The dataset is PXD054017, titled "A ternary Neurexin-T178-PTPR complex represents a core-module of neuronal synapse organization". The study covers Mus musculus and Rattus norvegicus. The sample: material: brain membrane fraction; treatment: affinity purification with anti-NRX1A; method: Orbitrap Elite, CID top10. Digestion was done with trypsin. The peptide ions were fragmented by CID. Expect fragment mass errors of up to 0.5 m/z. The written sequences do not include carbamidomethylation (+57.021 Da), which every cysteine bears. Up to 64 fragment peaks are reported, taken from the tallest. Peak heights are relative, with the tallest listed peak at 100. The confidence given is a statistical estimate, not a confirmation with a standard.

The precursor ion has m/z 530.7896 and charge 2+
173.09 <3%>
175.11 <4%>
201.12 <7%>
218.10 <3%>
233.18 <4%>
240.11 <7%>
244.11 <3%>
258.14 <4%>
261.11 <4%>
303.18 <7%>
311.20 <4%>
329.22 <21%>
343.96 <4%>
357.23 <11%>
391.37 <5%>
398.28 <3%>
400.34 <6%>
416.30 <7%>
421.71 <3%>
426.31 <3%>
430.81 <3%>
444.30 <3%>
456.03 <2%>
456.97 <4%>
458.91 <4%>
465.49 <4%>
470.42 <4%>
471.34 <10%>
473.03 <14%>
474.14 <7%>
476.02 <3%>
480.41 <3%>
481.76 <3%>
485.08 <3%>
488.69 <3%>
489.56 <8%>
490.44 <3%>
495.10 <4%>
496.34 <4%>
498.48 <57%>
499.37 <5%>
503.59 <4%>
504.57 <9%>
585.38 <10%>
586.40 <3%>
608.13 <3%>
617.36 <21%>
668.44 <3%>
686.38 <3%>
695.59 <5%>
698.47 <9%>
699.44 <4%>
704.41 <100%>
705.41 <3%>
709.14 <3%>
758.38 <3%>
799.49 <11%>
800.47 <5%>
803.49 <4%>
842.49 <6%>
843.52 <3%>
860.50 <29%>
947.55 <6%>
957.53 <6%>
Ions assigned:
| m/z | ion |
|---|---|
| 175.11 | y1 |
| 303.18 | y2 |
| 416.30 | y3 |
| 617.36 | y5 |
| 704.41 | y6 |
| 803.49 | y7 |
| 860.50 | y8 |
| 430.81 | y8(2+) |
| 947.55 | y9 |
| 201.12 | b2 |
| 258.14 | b3 |
| 357.23 | b4 |
| 444.30 | b5 |
| 758.38 | b8 |
| 398.28 | y3-H2O |
| 686.38 | y6-H2O |
| 842.49 | y8-H2O |
| 240.11 | b3-H2O |
| 426.31 | b5-H2O |
| 173.09 | a2 |
| 329.22 | a4 |
| 705.41 | y6 13C |
ID: LSGVSSNIQR
Conf.: near certain
Lower-ranked matches: none found
Calculated monoisotopic mass: 1059.5673 Da
Backbone bonds with an ion: 8 of 9
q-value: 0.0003
Order not fixed by the main ion series: S6-N7